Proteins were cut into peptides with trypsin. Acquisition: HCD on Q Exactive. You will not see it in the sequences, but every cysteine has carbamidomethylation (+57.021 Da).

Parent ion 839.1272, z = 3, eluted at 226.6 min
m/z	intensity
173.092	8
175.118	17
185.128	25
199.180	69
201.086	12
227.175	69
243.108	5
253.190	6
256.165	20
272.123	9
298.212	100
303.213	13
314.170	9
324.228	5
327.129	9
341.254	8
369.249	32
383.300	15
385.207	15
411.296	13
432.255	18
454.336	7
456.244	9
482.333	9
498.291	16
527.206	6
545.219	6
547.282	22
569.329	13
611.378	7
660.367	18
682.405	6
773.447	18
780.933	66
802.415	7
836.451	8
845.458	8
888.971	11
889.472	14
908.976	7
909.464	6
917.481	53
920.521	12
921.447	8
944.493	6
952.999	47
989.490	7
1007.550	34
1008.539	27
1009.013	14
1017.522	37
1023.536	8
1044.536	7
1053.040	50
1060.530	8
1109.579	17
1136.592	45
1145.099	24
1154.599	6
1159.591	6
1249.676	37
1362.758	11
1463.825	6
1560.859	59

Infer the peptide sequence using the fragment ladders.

The precursor at m/z 839.1272 with charge 3+ has a neutral mass of 2514.360 Da.

y ladder as read from the C-terminus, with water plus a proton (19.018) as the base:
y1 175.118: +156.100 = R
y2 303.213: +128.095 = K
y3 432.255: +129.042 = E
y4 547.282: +115.027 = D
y5 660.367: +113.085 = L/I
y6 773.447: +113.080 = L/I
y7 920.521: +147.074 = F
y8 1007.550: +87.029 = S
y9 1136.592: +129.042 = E
y10 1249.676: +113.084 = L/I
y11 1362.758: +113.082 = L/I
y13 1560.859: +198.101 = possibly P + T (order not shown)
Mass difference, last y ion to MH+: 954.51 = an unresolved gap

With a proton (1.007) as the starting point, the b ladder from the N-terminus reads:
b2 227.175: +226.168 = a mass that would fit L/I + L/I
b3 298.212: +71.037 = A
b4 411.296: +113.084 = L/I
b5 482.333: +71.037 = A
b6 611.378: +129.045 = E
b7 682.405: +71.027 = A

Joining the ladders at b 682.405 and y 1560.859: 273.11 = possibly C(+57.02) + L/I, or S + W (order not shown)

Together the steps give <gap 226.168>ALAEA<gap 273.11><gap 198.101>LLESFLLDEKR, with each open stretch written as its mass. L stands for leucine or isoleucine, which have the same mass.

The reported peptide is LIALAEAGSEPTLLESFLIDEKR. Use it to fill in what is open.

The gap of 226.168 is LI, calculated 226.168.
The gap of 273.11 is GSE, calculated 273.096.
The gap of 198.101 is PT, calculated 198.100.
The whole peptide comes to 2514.358 Da, against 2514.360 measured.

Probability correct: 0.99
Fragment annotation: 298.212 b3, 227.175 b2, 199.180 a2, 780.933 y13++, 1560.859 y13, 917.481 y16++, 1053.040 y19++, 952.999 y17++, 1136.592 y9, 1249.676 y10, 1017.522 y18++, 1007.550 y8, 369.249 int IALA, 185.128 int IA, 1145.099 y21++, 547.282 y4, 256.165 int ALA, 432.255 y3, 773.447 y6, 660.367 y5, 1109.579 y20++, 175.118 y1, 383.300 a4, 385.207 int ALAE, 889.472 y15++ isotope, 1009.013 y18-NH3++, 411.296 b4, 303.213 y2, 920.521 y7, 201.086 int AE, 888.971 y15++, 1362.758 y11, 272.123 int AEA, 314.170 int LAE, 482.333 b5, 836.451 y14-H2O++, 173.092 int AE-CO, 845.458 y14++, 454.336 a5, 611.378 b6, 908.976 y16-NH3++, 1044.536 y19-NH3++, 944.493 y17-NH3++, 682.405 b7